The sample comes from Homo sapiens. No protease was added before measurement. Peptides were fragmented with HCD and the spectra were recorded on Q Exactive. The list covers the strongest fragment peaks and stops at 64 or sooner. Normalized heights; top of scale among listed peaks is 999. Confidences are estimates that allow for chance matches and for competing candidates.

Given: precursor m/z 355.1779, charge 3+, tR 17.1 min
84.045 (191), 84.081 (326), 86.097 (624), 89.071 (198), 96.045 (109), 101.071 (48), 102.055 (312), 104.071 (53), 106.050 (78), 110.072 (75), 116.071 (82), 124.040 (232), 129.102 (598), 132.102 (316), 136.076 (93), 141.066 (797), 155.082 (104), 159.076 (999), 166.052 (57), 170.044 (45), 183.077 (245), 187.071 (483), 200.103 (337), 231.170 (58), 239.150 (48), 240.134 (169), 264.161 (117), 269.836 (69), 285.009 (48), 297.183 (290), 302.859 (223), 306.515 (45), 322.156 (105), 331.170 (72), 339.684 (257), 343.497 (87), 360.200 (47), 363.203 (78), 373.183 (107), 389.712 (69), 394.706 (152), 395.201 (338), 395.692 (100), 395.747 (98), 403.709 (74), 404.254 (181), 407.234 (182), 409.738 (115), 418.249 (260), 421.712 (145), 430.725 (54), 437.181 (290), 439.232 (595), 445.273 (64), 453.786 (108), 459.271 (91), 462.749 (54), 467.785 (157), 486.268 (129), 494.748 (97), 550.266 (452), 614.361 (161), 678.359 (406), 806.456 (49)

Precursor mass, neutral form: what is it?
That works out to 1062.512 Da: (m/z − 1.00728) × 3.

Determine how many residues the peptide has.
9 residues.

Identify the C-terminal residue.
That is methionine (M).

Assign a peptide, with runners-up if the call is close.
GEAQKIDRM[+15.9949]
Estimated confidence: very strong, 99%
Lower-ranked matches: none in contention

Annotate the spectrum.
84.05 = imm(E-H2O) | 84.08 = imm(K-NH3) | 86.10 = imm(L/I) | 101.07 = imm(Q) | 102.06 = imm(E) | 159.08 = a2 | 166.05 = y1 | 187.07 = b2 | 322.16 = y2 | 331.17 = y5-NH3^2+ | 339.68 = y5^2+ | 373.18 = y3-CH4SO | 394.71 = y6-H2O^2+ | 395.20 = y6-NH3^2+ | 403.71 = y6^2+ | 407.23 = y7-CH4SO^2+ | 437.18 = y3 | 439.23 = y7^2+ | 486.27 = y4-CH4SO | 494.75 = y8-H2O^2+ | 550.27 = y4 | 614.36 = y5-CH4SO | 678.36 = y5

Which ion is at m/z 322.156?
m/z 322.156 is labelled y2, which refers to the last 2 residues (RM), charge 1+.